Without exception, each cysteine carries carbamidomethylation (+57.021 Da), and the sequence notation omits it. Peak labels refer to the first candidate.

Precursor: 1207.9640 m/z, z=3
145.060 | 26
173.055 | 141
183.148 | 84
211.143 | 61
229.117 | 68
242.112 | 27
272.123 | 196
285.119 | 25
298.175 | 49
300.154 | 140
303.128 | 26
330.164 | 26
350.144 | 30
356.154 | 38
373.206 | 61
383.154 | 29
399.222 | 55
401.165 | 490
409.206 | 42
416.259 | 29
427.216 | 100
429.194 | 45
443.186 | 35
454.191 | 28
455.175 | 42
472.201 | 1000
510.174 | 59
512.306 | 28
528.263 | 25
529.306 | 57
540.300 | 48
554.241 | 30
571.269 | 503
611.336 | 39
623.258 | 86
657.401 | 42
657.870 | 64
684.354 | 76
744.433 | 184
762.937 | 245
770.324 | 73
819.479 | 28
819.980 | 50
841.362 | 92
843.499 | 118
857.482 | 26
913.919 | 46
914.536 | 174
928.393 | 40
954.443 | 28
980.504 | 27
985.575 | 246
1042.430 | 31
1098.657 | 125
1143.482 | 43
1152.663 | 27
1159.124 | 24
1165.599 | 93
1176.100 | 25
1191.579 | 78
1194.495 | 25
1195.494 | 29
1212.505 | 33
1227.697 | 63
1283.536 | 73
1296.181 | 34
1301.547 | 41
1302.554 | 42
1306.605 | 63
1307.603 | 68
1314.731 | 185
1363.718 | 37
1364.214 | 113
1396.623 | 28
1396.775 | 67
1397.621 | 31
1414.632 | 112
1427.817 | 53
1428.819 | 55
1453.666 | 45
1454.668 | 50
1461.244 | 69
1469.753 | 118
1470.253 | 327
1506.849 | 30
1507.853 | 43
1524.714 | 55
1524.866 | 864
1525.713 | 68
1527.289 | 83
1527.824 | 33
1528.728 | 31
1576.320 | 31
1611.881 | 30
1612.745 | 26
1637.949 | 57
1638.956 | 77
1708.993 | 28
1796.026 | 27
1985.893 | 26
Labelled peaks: b4 = 472.201 | y14 = 1524.866 | b5 = 571.269 | b3 = 401.165 | y27^2 isotope = 1470.253 | y9 = 985.575 | y14^2 = 762.937 | b2 = 272.123 | y12 = 1314.731 | y6 = 744.433 | y8 = 914.536 | b1 = 173.055 | int VEA = 300.154 | y10 = 1098.657 | y7 = 843.499 | y27^2 = 1469.753 | y25^2 isotope = 1364.214 | int PISE = 427.216 | int PDHCI = 623.258 | int IP-CO = 183.148 | y15 isotope = 1638.956 | b6 = 684.354 | int PDHCIF = 770.324 | y27-NH3^2 = 1461.244 | b13 isotope = 1525.713 | int VE = 229.117 | b11 isotope = 1307.603 | y12^2 = 657.870 | b11 = 1306.605 | y11 = 1227.697 | y3 = 373.206 | int IP = 211.143 | int PDHC = 510.174 | y15 = 1637.949 | y4 = 529.306 | b13 = 1524.714 | int VEAV = 399.222 | y13 isotope = 1428.819 | y13 = 1427.817 | y15^2 isotope = 819.980 | b12 isotope = 1454.668 | int PIS = 298.175 | int PISEI = 540.300 | b16^2 = 913.919 | b12 = 1453.666 | y14-NH3 = 1507.853 | y5 = 657.401 | int PISEIA = 611.336 | y25^2 = 1363.718 | int PDH = 350.144 | y14-H2O = 1506.849 | b3-H2O = 383.154 | y15^2 = 819.479 | b4-H2O = 454.191 | y16 = 1708.993 | y17 = 1796.026 | int ISE = 330.164 | a1 = 145.060 | int SNT = 303.128 | int SNT-H2O = 285.119
Peptide: [Carbamyl]-EVEAVIPDHCIFASNTSALPISEIAAVSKRPEK, probability 99%
Modifications: carbamylation on the N-terminus; Chemical formula: C158H257N43O52S; Mass error: +5.3 ppm; Intensity explained: 82%; Backbone bonds with an ion: 25 of 32; Protein match: Trifunctional enzyme subunit alpha, mitochondrial (HADHA, P40939); Taxon: Homo sapiens; Residues the ladder does not order: P7-D8, H9-I11, S14-T16, P31-K33

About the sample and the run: Sample origin: Homo sapiens. Sample conditions: clinical group: histologically normal; time: fetal; material: testis; extract: basic reversed-phase peptide fractionation; method: basic reversed-phase fractionation, LTQ Orbitrap Elite; fraction: 24. The digest was prepared with trypsin. Dissociation method: HCD.